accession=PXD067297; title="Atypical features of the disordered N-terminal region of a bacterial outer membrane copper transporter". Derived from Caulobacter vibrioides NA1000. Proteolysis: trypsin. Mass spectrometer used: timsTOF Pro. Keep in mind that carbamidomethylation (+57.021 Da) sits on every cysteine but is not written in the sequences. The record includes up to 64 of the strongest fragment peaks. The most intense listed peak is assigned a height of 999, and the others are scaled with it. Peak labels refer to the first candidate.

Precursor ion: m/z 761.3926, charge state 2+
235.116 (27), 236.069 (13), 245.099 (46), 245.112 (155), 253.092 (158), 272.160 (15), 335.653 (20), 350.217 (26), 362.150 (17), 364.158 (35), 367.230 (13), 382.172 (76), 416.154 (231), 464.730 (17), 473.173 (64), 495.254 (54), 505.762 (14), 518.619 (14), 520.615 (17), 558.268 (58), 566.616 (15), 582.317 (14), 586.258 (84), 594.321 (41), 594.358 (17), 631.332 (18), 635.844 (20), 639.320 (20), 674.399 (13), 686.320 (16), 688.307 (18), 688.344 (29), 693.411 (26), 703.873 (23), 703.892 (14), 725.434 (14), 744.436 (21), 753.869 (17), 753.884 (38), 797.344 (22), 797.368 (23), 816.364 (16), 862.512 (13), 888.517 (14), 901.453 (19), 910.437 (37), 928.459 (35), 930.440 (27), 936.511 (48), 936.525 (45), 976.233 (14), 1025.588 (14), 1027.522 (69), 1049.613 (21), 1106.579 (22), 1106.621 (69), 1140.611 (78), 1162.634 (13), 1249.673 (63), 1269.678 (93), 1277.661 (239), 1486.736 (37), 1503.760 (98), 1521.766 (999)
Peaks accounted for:
- y2+, 245.112
- y3+, 382.172
- y4+, 495.254
- y5+, 594.321
- y8+, 936.511
- y9+, 1049.613
- y10+, 1106.621
- y11+, 1269.678
- y12++, 703.873
- b2+, 253.092
- b3+, 416.154
- b4+, 473.173
- b5+, 586.258
- b8+, 928.459
- b8++, 464.730
- b9+, 1027.522
- b10+, 1140.611
- b11+, 1277.661
- y3-H2O+, 364.158
- b7-H2O+, 797.368
- b8-H2O+, 910.437
- a5+, 558.268
- parent+, 1521.766
- internal HP, 235.116
- internal GLT, 272.160
- internal VLH, 350.217
Assignment: DHYGLTQLVLHPE
Reliability: 99%
Mods: none; Monoisotopic mass: 1520.7623 Da; Error: +5.5 ppm; Intensity explained: 76%; Cleavages seen: 9 of 12; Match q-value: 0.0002; From protein: Aspartate--tRNA(Asp/Asn) ligase (aspS, Q9A734); Species: Caulobacter vibrioides; Order taken from the database: T6-L8, P12-E13